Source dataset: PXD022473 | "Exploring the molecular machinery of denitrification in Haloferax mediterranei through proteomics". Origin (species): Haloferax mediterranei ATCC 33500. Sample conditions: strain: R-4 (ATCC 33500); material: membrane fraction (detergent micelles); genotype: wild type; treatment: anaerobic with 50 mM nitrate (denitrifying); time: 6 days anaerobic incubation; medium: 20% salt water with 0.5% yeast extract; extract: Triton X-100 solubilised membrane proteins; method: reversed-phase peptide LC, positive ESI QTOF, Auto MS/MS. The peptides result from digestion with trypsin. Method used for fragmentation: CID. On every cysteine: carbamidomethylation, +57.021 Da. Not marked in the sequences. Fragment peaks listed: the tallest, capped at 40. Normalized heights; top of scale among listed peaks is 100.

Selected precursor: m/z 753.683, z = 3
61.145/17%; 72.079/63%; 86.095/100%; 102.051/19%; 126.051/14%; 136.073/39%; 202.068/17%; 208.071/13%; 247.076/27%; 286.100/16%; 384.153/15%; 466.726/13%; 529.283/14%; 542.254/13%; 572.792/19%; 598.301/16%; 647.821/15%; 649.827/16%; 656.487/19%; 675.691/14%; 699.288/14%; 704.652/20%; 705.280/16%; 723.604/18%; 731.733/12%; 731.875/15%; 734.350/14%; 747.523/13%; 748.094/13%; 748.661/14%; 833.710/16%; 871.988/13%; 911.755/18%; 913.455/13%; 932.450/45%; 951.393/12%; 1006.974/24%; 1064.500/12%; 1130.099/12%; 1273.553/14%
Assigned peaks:
m/z 734.350: y6
m/z 932.450: y8 +PT
m/z 466.726: y8^2
m/z 572.792: y10^2 +VL
m/z 1006.974: y18^2
m/z 1064.500: y19^2 +D
m/z 247.076: b2 +MD
m/z 72.079: V immonium
m/z 86.095: L/I immonium
m/z 136.073: Y immonium
Best hit: MDSTAMYSDIVLPTASHYEK [probable]
Calculated mass: 2258.0235 Da
Matched intensity: 44%
Bond coverage: 5 of 19
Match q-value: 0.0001
Stretches of unproven order: S3-I10, V11-L12, P13-T14, A15-K20